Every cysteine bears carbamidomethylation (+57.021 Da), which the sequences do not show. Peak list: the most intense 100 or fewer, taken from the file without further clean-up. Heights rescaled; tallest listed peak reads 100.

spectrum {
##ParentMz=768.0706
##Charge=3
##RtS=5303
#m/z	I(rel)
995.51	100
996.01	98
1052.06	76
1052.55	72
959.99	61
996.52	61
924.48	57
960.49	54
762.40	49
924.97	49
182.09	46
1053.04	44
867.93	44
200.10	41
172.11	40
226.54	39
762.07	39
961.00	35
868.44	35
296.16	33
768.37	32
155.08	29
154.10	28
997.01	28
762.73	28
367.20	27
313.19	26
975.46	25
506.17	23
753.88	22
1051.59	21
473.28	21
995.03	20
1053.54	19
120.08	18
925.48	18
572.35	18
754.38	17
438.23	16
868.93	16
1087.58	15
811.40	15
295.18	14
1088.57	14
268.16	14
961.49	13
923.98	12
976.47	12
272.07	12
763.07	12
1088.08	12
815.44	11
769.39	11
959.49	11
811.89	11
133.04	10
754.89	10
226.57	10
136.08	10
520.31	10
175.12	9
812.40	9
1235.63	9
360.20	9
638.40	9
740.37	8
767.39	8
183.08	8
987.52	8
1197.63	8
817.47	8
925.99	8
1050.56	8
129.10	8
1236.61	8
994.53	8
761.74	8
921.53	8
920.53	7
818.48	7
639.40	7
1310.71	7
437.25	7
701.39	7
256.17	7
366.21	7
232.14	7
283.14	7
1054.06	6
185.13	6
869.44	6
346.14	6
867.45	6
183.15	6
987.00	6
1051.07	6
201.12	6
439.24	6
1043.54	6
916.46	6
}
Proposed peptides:
  QAIAALIDRDFICNQ[+0.9840]VLQGR (toss-up, 50%)
  QALAALIDRDFICNQ[+0.9840]VLQGR (toss-up, 50%)
Leucine and isoleucine cannot be told apart here.
Measured neutral mass: 2301.190 Da
Assigned peaks (top candidate): Imm-F 120.08, Imm-C(cam) 133.04, a2 172.11, y1 175.12, b2-H2O 182.09, b2-NH3 183.08, internal AI 185.13, b2 200.10, y2 232.14, internal AIA 256.17, b3-H2O 295.18, b3-NH3 296.16, b3 313.19, y3 360.20, b4-H2O 366.21, b4-NH3 367.20, b5-H2O 437.25, b5-NH3 438.23, b5-NH3 isotope 439.24, y4 473.28, y5 572.35, y6 701.39, y12++ 753.88, y12++ isotope 754.38, y12++ 2nd isotope 754.89, precursor-H2O+++ 762.07, precursor-H2O+++ isotope 762.40, precursor-H2O+++ 2nd isotope 762.73, precursor-H2O+++ 3rd isotope 763.07, y13++ 811.40, y13++ isotope 811.89, y13++ 2nd isotope 812.40, y7 815.44, y14++ 867.93, y14++ isotope 868.44, y15++ 924.48, y15++ isotope 924.97, y15++ 2nd isotope 925.48, y15++ 3rd isotope 925.99, y16++ 959.99, y16++ isotope 960.49, y16++ 2nd isotope 961.00, y16++ 3rd isotope 961.49, y8 975.46, y8 isotope 976.47, y17-NH3++ 987.00, y17++ 995.51, y17++ isotope 996.01, y17++ 2nd isotope 996.52, y17++ 3rd isotope 997.01, y18-NH3++ 1043.54, b10-NH3 1050.56, y18++ 1052.06, y18++ isotope 1052.55, y18++ 2nd isotope 1053.04, y18++ 3rd isotope 1053.54, y19++ 1087.58, y19++ isotope 1088.08, b11-NH3 1197.63, y10 1235.63, b12-NH3 1310.71

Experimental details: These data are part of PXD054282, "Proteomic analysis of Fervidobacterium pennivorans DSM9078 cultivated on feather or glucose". Organism(s): Fervidobacterium pennivorans DSM 9078. Sample details: strain: DSM 9078; genome: CP003260. Proteolysis was carried out with trypsin. Tandem mass spectra were obtained on Orbitrap Exploris 480.